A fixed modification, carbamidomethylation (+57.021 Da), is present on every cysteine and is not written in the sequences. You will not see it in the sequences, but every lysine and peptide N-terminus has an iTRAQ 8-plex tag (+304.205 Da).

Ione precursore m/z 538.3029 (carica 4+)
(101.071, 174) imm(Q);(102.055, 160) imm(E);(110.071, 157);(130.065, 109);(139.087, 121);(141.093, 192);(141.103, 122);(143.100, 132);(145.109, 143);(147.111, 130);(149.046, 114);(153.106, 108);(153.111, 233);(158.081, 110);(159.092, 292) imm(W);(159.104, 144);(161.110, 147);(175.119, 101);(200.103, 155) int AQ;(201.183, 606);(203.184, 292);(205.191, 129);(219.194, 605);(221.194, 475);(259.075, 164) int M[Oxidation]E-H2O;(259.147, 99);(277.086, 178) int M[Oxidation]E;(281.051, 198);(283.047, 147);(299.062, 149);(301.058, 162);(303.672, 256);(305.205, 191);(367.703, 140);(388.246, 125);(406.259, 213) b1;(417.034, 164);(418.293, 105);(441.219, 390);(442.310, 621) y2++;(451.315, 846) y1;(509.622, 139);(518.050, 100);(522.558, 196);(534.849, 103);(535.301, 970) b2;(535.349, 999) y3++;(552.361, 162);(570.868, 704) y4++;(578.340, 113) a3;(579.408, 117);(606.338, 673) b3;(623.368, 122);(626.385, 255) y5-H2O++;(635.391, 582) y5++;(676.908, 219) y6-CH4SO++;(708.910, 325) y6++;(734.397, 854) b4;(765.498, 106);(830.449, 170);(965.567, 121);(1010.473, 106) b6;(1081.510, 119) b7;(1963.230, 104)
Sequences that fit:
  TEAQM[Oxidation]EAWKK [99%]
Modifications: oxidation on M5; Molecular formula: C74[13C]21H156N23[15N]3O27S; Monoisotopic mass: 2149.1970 Da; Matched intensity: 53%; Precursor neutral mass: 2149.182 Da

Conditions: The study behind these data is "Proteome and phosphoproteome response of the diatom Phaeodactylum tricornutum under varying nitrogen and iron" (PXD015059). The specimen is from Phaeodactylum tricornutum. The sample: material: cells; fraction: fraction 1. MS/MS acquired on LTQ Orbitrap Velos.